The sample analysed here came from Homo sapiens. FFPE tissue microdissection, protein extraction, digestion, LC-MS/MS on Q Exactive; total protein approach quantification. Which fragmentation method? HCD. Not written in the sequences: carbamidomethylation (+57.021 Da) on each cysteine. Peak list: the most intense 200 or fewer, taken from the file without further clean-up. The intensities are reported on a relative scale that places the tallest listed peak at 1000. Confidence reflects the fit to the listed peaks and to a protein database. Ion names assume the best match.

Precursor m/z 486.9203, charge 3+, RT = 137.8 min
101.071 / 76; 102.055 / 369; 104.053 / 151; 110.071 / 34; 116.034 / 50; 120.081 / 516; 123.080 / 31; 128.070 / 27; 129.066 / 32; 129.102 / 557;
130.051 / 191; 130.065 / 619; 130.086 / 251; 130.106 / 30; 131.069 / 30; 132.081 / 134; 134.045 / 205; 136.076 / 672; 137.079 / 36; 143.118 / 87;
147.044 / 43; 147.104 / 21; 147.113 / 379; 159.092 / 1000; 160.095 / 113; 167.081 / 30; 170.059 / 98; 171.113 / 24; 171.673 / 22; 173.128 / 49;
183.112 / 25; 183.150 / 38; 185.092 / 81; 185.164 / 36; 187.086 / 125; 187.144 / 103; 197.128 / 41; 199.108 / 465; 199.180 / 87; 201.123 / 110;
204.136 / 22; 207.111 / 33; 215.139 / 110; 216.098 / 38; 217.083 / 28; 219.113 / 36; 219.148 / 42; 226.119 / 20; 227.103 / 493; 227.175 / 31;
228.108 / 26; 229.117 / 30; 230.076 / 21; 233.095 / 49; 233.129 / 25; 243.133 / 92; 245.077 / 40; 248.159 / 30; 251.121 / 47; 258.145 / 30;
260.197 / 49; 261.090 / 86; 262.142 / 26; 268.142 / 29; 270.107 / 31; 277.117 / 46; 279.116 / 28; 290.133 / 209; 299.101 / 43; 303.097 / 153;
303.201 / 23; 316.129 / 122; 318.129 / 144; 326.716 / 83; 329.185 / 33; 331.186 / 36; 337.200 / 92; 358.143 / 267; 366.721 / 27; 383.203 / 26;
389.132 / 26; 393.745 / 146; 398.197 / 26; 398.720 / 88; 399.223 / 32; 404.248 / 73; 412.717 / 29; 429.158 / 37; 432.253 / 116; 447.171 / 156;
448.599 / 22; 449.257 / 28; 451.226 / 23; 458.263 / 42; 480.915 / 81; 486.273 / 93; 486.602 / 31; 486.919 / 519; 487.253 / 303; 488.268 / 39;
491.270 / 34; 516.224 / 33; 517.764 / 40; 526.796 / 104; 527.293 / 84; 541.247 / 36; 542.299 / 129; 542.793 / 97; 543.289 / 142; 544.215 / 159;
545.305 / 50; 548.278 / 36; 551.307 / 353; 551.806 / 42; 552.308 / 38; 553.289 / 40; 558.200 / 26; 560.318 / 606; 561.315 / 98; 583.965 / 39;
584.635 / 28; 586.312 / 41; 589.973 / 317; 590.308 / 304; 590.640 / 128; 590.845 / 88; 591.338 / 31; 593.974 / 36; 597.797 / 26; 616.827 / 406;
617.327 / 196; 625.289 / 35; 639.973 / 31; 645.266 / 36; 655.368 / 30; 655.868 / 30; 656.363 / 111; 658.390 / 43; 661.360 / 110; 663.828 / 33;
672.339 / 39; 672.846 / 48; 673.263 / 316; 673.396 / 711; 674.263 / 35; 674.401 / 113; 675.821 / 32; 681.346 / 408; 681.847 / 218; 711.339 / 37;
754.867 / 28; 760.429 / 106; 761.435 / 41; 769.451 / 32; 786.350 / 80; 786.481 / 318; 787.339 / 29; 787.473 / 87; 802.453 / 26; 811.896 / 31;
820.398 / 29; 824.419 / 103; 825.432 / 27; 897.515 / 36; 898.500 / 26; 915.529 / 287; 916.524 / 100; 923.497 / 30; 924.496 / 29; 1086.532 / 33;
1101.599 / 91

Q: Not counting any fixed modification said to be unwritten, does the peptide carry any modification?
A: No modifications to list.

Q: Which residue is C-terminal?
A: Lysine (K).

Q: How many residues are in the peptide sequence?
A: 11 residues long.

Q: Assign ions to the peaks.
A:
- y(1) +K, 147.11
- y(3) +RE, 432.25
- y(4) +Q, 560.32
- y(5) +L, 673.40
- y(5)++, 337.20
- y(6) +L, 786.48
- y(6)++, 393.75
- y(7) +E, 915.53
- y(7)++, 458.26
- y(8) +W, 1101.60
- y(8)++, 551.31
- y(9)++ +M, 616.83
- y(10)++ +E, 681.35
- b(2) +PE, 227.10
- b(3) +M, 358.14
- b(4) +W, 544.22
- b(5) +E, 673.26
- b(6) +L, 786.35
- y(1)-H2O, 129.10
- y(1)-NH3, 130.09
- y(2)-H2O, 258.15
- y(4)-H2O, 542.30
- y(4)-NH3, 543.29
- y(5)-NH3, 656.36
- y(6)-NH3, 769.45
- y(7)-H2O, 897.52
- y(7)-NH3, 898.50
- y(7)-H2O++, 449.26
- y(8)-NH3++, 542.79
- y(10)-H2O++, 672.34
- y(10)-NH3++, 672.85
- a(2), 199.11
- a(4), 516.22
- a(5), 645.27
- precursor-H2O+++, 480.92
- precursor+++, 486.92
- internal-LL-CO, 199.18
- internal-EL-CO, 215.14
- internal-LL, 227.18
- internal-EM-CO, 233.10
- internal-EL, 243.13
- internal-EM, 261.09
- internal-MW-CO, 290.13
- internal-WE, 316.13
- internal-MW, 318.13
- internal-EMW-H2O, 429.16
- internal-EMW, 447.17
- internal-LQRE, 527.29
- immonium Q, 101.07
- immonium E, 102.06
- immonium M, 104.05
- immonium W, 159.09
- immonium W isotope, 160.10
- b(2) isotope, 228.11
- precursor+++ isotope, 487.25
- y(8)++ isotope, 551.81
- y(8)++ 2nd isotope, 552.31
- y(9)++ isotope, 617.33
- b(5) isotope, 674.26
- y(5) isotope, 674.40
- y(10)++ isotope, 681.85

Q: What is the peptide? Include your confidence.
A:
#1 PEMWELLQREK (99%)